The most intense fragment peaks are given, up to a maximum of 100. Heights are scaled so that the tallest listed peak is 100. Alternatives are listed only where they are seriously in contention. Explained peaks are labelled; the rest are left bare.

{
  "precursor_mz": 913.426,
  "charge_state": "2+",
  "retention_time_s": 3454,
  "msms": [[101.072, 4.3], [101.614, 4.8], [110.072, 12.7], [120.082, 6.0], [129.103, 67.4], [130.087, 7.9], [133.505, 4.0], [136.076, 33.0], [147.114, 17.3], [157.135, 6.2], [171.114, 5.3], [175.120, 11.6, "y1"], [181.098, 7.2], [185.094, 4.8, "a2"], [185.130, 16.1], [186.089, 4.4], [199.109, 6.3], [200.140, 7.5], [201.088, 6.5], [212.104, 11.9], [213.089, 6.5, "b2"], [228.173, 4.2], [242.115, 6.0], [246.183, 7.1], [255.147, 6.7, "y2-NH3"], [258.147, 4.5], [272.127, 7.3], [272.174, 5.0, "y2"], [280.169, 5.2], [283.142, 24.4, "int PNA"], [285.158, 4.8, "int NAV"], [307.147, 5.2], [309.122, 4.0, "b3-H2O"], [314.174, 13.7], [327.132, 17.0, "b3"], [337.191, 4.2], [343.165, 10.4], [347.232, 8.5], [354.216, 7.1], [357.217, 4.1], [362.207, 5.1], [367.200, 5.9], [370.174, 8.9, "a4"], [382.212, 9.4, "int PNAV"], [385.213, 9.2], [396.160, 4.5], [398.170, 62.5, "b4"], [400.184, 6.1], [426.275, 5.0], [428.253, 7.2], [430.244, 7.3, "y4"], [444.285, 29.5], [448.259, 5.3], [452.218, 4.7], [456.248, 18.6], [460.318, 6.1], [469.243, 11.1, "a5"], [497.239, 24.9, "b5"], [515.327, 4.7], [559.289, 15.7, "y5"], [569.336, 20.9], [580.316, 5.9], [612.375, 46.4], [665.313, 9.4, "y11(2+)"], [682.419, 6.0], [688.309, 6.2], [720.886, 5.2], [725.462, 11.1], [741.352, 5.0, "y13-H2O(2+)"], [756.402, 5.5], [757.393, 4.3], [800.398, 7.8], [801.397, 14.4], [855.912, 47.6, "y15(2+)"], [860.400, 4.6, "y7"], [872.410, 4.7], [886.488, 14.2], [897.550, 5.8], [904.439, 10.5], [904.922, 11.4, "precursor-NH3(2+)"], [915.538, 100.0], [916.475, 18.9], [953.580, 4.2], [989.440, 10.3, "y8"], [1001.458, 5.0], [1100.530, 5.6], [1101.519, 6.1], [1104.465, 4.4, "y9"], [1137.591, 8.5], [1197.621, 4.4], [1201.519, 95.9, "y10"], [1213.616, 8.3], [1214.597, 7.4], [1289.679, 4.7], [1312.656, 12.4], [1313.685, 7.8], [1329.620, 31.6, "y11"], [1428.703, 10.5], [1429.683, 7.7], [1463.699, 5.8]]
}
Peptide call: DPNAVKPDEWDESAPR [secure]
Molecular formula: C78H116N22O29
Calculated monoisotopic mass: 1824.8279 Da
Cleavages seen: 13 of 15
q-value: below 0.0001
From protein: Calnexin (CAALFM_C404090CA, A0A1D8PM03)
Organism: Candida albicans
Likely co-fragmented peptide: IAEAKDEDEVIPAPTVK (2+, m/z 912.99): 147.114 = y1; 185.130 = b2; 246.183 = y2; 314.174 = b3; 347.232 = y3; 385.213 = b4; 444.285 = y4; 612.375 = y6; 725.462 = y7; 872.410 = b8; 953.580 = y9

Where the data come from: This sample is of Candida albicans origin. The sample: material: isolated mitochondria; extract: FASP trypsin digest. Proteolysis was carried out with trypsin. Instrument and fragmentation method: LTQ Orbitrap Elite, HCD.